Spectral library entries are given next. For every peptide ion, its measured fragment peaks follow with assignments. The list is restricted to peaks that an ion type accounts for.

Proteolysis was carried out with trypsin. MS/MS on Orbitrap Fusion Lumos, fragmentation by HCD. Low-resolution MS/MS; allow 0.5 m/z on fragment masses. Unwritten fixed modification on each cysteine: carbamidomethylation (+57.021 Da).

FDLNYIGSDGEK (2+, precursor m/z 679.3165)
235.1 -> 0.19 a2;
245.1 -> 0.07 b2-H2O;
263.1 -> 0.42 b2;
333.2 -> 0.21 y3;
376.2 -> 0.09 b3;
431.2 -> 0.06 y4-NH3;
448.3 -> 0.11 y4;
473.3 -> 0.08 b4-NH3;
490.2 -> 0.09 b4;
535.3 -> 0.17 y5;
574.3 -> 0.10 y6-H2O;
592.3 -> 1.00 y6;
593.3 -> 0.23 y6+i;
625.4 -> 0.05 a5;
636.3 -> 0.05 b5-NH3;
653.4 -> 0.09 b5;
687.4 -> 0.05 y7-H2O;
705.4 -> 0.78 y7;
706.4 -> 0.21 y7+i;
748.4 -> 0.05 b6-H2O;
868.5 -> 0.58 y8;
869.4 -> 0.24 y8+i;
965.4 -> 0.11 y9-NH3;
982.5 -> 0.48 y9;
983.5 -> 0.20 y9+i;
1078.6 -> 0.06 y10-NH3;
1095.6 -> 0.24 y10;
1096.6 -> 0.11 y10+i;
1210.6 -> 0.15 y11
How sure: 99%

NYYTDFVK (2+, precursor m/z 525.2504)
246.2 -> 0.10 y2;
250.2 -> 0.81 a2;
261.1 -> 0.05 b2-NH3;
278.1 -> 0.11 b2;
393.3 -> 0.13 y3;
394.3 -> 0.03 y3+i;
441.2 -> 0.05 b3;
508.4 -> 0.46 y4;
509.3 -> 0.06 y4+i;
591.3 -> 0.02 y5-H2O;
609.3 -> 0.55 y5;
610.3 -> 0.19 y5+i;
754.4 -> 0.12 y6-H2O;
772.4 -> 1.00 y6;
773.4 -> 0.46 y6+i;
935.5 -> 0.10 y7;
936.5 -> 0.06 y7+i
How sure: 99%

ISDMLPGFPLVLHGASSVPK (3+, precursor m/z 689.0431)
201.1 -> 0.06 b2;
244.2 -> 0.49 y2;
298.2 -> 0.12 b3-H2O;
316.2 -> 0.31 b3;
419.2 -> 0.09 a4;
429.3 -> 0.09 b4-H2O;
447.2 -> 0.26 b4;
448.1 -> 0.08 b4+i;
532.3 -> 0.07 a5;
560.4 -> 0.07 b5;
603.1 -> 0.42 y12^2;
645.4 -> 0.13 y7;
676.5 -> 0.08 y13^2;
705.1 -> 0.10 y14^2;
753.7 -> 1.00 y15^2;
782.4 -> 0.16 y8;
783.4 -> 0.09 y8+i;
861.5 -> 0.06 b8;
895.5 -> 0.17 y9;
896.5 -> 0.07 y9+i;
994.6 -> 0.08 y10;
1204.8 -> 0.26 y12;
1205.8 -> 0.13 y12+i;
1505.9 -> 0.10 y15;
1506.9 -> 0.07 y15+i
How sure: 99%